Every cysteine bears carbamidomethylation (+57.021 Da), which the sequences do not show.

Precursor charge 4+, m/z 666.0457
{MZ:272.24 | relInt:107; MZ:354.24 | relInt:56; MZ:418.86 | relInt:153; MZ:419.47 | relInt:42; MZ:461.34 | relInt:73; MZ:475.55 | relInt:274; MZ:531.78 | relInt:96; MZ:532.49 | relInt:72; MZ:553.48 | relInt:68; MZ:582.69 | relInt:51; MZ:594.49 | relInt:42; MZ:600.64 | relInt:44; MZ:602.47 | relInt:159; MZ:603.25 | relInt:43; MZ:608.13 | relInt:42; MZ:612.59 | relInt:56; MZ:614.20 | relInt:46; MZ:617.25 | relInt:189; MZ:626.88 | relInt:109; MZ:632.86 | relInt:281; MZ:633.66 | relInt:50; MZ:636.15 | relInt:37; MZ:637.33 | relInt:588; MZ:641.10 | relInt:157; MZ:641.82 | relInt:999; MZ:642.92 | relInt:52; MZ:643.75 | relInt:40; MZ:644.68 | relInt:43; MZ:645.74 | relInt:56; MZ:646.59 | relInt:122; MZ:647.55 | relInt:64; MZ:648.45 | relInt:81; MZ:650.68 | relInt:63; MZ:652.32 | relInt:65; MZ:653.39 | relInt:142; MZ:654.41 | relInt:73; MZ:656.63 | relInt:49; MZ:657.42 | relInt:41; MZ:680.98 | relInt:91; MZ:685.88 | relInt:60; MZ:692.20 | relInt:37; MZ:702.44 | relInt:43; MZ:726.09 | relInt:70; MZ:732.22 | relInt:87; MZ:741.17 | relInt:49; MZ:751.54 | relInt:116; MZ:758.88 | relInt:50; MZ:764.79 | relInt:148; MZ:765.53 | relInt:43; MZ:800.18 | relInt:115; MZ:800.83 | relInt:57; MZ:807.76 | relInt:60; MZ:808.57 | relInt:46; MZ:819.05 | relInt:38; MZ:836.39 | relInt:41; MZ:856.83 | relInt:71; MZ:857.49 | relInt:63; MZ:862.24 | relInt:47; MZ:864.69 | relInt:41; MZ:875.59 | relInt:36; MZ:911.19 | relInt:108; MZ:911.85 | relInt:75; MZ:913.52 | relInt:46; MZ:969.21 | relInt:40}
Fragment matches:
mz,ion
272.24,y2
602.47,y10 2+
685.88,y11 2+
800.18,y13 2+
856.83,y14 2+
913.52,y15 2+
836.39,b8
418.86,b8 2+
475.55,b9 2+
531.78,b10 2+
646.59,b12 2+
751.54,y13-H3PO4 2+
680.98,b13-H3PO4 2+
641.82,prec-H3PO4 4+
Potential peptides: {"ARVDHGAEIITQS[+79.9663]PSRSS[+79.9663]VAS[+79.9663]PR": "30%", "ARVDHGAEIITQS[+79.9663]PSRS[+79.9663]SVAS[+79.9663]PR": "25%", "ARVDHGAEIITQS[+79.9663]PS[+79.9663]RSSVAS[+79.9663]PR": "20%"}
The fragments leave the site open.
Precursor neutral mass: 2660.154 Da

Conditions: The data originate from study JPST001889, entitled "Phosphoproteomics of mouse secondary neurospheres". Derived from Mus musculus. Recorded for this sample: material: secondary neurospheres (neural stem cells). enzyme=trypsin. Instrument used: LTQ Orbitrap. Fragment tolerance: 0.5 m/z.